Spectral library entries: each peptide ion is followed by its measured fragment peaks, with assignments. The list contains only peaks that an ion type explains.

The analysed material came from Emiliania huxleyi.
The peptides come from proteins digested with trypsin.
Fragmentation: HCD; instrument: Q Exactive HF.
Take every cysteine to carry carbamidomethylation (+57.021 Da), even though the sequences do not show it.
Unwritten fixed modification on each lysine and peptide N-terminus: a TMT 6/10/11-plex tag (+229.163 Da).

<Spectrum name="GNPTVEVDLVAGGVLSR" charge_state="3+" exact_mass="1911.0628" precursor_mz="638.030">
<masses>102.055 158.092 175.119 186.088 214.119 230.170 245.125 257.161 262.151 285.156 287.192 326.135 344.145 358.208 373.240 375.235 401.235 531.325 581.325 588.347 599.336 659.384 698.404 758.453 827.446 1041.542</masses>
<heights>12 17 43 9 16 100 14 14 22 10 9 23 15 12 12 13 71 23 52 83 51 61 39 13 40 32</heights>
<ion>"immonium E" "y1-NH3" "y1" "internal-AGG" "internal-GGV" "cleaved tag" "y2-NH3" "y5-H2O 2+" "y2" "internal-VAGG" "b1" "internal-EVD-H2O" "internal-EVD" "y3-NH3" "a2" "y3" "b2" "y5" "b4-H2O" "y6" "b4" "y7" "b5" "y8" "b6" "b8"</ion>
</Spectrum>
Est. probability: 99%

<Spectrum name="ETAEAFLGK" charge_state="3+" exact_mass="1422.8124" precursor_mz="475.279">
<masses>102.055 120.081 230.170 331.218 359.213 376.276 433.297 460.261 503.304 531.298 546.381 632.346 660.340 731.377 878.444</masses>
<heights>2 100 79 2 6 12 68 6 2 8 11 5 24 12 2</heights>
<ion>"immonium E" "immonium F" "cleaved tag" "a1" "b1" "y1" "y2" "b2" "a3" "b3" "y3" "a4" "b4" "b5" "b6"</ion>
</Spectrum>
Est. probability: 99%

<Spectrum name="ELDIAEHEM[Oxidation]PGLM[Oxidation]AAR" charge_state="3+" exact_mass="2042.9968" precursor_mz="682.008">
<masses>102.055 110.072 155.082 158.093 175.119 201.087 230.170 239.114 249.098 267.109 268.166 317.193 331.218 359.213 378.142 396.152 400.231 472.298 519.277 570.337 583.799 587.324 657.317 667.389 700.409 731.386 771.446 814.424 872.493 900.488 943.467</masses>
<heights>4 100 9 7 27 4 39 7 22 19 4 6 7 16 3 3 5 13 21 7 11 97 4 52 30 5 27 5 7 52 5</heights>
<ion>"immonium E" "immonium H" "internal-PG" "y1-NH3" "y1" "internal-AE" "cleaved tag" "internal-EH-CO" "internal-EH-H2O" "internal-EH" "internal-PGL" "y3" "a1" "b1" "internal-EHE-H2O" "internal-EHE" "y4-CH4SO" "b2" "b7 2+" "y6-CH4SO" "b8 2+" "b3" "b9 2+" "y7-CH4SO" "b4" "y7" "b5" "y8-CH4SO" "a6" "b6" "y9-CH4SO"</ion>
</Spectrum>
Est. probability: 99%

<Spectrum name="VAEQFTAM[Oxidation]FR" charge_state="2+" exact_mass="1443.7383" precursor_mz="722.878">
<masses>112.087 120.081 157.109 158.093 175.119 201.087 230.170 258.109 301.244 305.161 322.187 329.146 329.239 372.281 400.276 405.225 476.262 501.324 529.319 577.310 629.382 657.377 690.878 776.450 804.445 852.436 887.482 905.491 958.518 976.531 981.480 1052.518 1059.567</masses>
<heights>3 28 2 8 20 2 100 2 28 8 11 3 27 3 19 3 2 4 15 2 3 21 29 3 4 6 4 6 3 5 3 12 4</heights>
<ion>"immonium R-NH3" "immonium F" "y1-H2O" "y1-NH3" "y1" "internal-AE" "cleaved tag" "internal-EQ" "a1" "y2-NH3" "y2" "internal-AEQ" "b1" "a2" "b2" "y3-CH4SO" "y4-CH4SO" "a3" "b3" "y5-CH4SO" "a4" "b4" "parent-CH4SO 2+" "a5" "b5" "y7-CH4SO" "b6-H2O" "b6" "b7-H2O" "b7" "y8-CH4SO" "y9-CH4SO" "b8-CH4SO"</ion>
</Spectrum>
Est. probability: 99%